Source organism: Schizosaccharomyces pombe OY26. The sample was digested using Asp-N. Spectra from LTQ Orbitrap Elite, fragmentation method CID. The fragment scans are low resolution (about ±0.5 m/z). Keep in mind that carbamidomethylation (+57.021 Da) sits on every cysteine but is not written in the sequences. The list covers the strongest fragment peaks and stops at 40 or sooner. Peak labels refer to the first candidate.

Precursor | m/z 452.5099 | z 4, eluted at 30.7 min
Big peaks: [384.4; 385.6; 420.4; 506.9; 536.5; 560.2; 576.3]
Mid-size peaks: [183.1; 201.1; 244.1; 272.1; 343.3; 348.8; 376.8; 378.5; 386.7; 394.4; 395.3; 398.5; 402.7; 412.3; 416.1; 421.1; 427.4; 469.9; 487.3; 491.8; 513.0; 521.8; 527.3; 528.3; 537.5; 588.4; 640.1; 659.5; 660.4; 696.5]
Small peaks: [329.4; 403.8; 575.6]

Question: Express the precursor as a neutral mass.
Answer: 1806.010 Da, from (m/z − 1.00728) × 4.

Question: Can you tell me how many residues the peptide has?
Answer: A total of 18 residues.

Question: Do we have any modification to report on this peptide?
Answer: Yes, the following: acetylation on the N-terminus.

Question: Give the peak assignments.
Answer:
183.1 b2-H2O
201.1 b2
244.1 a3
272.1 y2 or b3
329.4 b6 2+
343.3 y3
348.8 y7 2+
384.4 y12 3+ or y8 2+
469.9 y14 3+
491.8 y10 2+
513.0 y15 3+ or b16 3+
527.3 y11 2+
528.3 y5
536.5 y16 3+
560.2 y17 3+
576.3 y12 2+
640.1 y13 2+
696.5 y7

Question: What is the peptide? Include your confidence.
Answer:
* [Acetyl]-SAAEKKPASKAPAGKAPR	confident

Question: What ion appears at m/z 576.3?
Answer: Peak m/z 576.3 -> y12 2+: the last 12 residues (PASKAPAGKAPR), charge 2+.

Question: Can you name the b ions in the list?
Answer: b2 and b6.

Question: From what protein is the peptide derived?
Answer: Histone H2B-alpha (htb1, P04913), residues 2 to 19.